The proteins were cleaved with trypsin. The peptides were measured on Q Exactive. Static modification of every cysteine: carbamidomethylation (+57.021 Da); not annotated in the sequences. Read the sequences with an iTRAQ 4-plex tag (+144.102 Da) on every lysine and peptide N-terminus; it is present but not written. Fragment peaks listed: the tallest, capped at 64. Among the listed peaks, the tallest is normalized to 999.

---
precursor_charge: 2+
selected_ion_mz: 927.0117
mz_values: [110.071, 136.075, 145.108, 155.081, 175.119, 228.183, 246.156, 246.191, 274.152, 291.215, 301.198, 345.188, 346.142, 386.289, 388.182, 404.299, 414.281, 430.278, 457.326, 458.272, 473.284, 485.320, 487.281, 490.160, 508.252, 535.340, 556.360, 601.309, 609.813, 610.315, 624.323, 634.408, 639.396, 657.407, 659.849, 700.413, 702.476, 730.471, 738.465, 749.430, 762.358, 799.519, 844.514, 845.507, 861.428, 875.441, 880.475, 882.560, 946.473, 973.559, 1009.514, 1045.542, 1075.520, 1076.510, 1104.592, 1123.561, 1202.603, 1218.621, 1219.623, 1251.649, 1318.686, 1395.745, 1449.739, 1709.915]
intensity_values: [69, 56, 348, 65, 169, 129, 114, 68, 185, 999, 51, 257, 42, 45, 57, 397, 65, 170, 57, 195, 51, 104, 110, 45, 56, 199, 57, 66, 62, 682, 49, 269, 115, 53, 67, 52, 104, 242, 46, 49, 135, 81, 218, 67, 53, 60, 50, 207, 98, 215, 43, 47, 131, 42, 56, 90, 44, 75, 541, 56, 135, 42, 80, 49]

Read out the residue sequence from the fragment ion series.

From precursor m/z 927.0117 and charge 2+, the neutral mass comes to 1852.009 Da.

Stepping through the y ions from the C-terminus, beginning from water plus a proton (19.018):
y1 291.215: +272.197 = K(+144.10)
y2 404.299: +113.084 = L/I
y3 535.340: +131.041 = M
y4 634.408: +99.068 = V
y5 749.430: +115.022 = D
y6 880.475: +131.045 = M
y7 1009.514: +129.039 = E
y8 1123.561: +114.047 = N
y9 1395.745: +272.184 = K(+144.10)
Intact peptide (MH+) less the final y ion: 457.27 = a gap that this step does not resolve

b series, reading in from the N-terminus, initial value a proton (1.007):
b1 274.152: +273.145 = E with the terminal +144.10
b2 345.188: +71.036 = A
b3 458.272: +113.084 = L/I
b4 730.471: +272.199 = K(+144.10)
b5 844.514: +114.043 = N
b6 973.559: +129.045 = E
b7 1104.592: +131.033 = M
b8 1219.623: +115.031 = D
b9 1318.686: +99.063 = V
b10 1449.739: +131.053 = M
Final b -> MH+ less water: 385.27 = a mass that would fit K(+144.10) + L/I

The peptide EALKNEMDVMIK is the match, with a theoretical mass of 1852.016 Da. Note that the steps do not separate L from I.

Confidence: almost certain
Peak identities: 145.108 -> tag ion, 246.156 -> a1, 274.152 -> b1, 291.215 -> y1, 345.188 -> b2, 346.142 -> internal MDV, 386.289 -> y2-H2O, 404.299 -> y2, 430.278 -> a3, 457.326 -> internal ALK, 458.272 -> b3, 487.281 -> b6++, 490.160 -> internal NEMD, 535.340 -> y3, 601.309 -> b8-H2O++, 610.315 -> b8++, 634.408 -> y4, 659.849 -> b9++, 702.476 -> a4, 730.471 -> b4, 749.430 -> y5, 844.514 -> b5, 880.475 -> y6, 973.559 -> b6, 1009.514 -> y7, 1104.592 -> b7, 1123.561 -> y8, 1202.603 -> b8-NH3, 1219.623 -> b8, 1318.686 -> b9, 1395.745 -> y9, 1449.739 -> b10